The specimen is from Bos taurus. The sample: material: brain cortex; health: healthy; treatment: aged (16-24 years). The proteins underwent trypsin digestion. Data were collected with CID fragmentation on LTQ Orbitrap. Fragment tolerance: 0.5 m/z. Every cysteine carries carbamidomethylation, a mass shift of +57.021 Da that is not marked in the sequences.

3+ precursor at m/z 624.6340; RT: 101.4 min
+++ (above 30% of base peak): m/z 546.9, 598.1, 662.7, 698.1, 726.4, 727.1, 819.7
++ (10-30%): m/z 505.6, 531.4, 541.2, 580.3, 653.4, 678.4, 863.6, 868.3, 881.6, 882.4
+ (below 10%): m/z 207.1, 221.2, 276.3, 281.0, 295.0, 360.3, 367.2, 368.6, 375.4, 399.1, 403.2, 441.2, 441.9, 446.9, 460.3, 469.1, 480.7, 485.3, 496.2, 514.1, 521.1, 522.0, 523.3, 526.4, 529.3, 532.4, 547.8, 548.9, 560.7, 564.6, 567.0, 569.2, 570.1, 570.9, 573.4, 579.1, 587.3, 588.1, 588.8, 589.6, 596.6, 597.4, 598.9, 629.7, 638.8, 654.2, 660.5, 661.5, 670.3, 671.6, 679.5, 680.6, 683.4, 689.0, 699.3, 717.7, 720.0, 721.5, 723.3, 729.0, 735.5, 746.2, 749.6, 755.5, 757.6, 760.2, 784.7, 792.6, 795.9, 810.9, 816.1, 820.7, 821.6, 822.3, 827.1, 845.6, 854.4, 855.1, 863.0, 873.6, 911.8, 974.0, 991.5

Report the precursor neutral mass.
That works out to 1870.880 Da: (m/z − 1.00728) × 3.

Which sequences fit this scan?
FSWGAEGQKPGFGYGGRA, 99%

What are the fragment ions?
y4+ at 360.3 | y6+ at 580.3 | y9+ at 881.6 | y9++ at 441.2 | y10++ at 505.6 | y12++ at 598.1 | y13++ at 662.7 | y14++ at 698.1 | y15++ at 726.4 | y16++ at 819.7 | y16+++ at 546.9 | b6+ at 678.4 | b7+ at 735.5 | b11++ at 573.4 | y13-H2O++ at 653.4 | b5-H2O+ at 531.4 | b5-H2O+ iso1 at 532.4 | b6+ iso1 at 679.5 | y9+ iso1 at 882.4

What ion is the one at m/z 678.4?
That peak, m/z 678.4, is b6+: the first 6 residues (FSWGAE), charge 1+.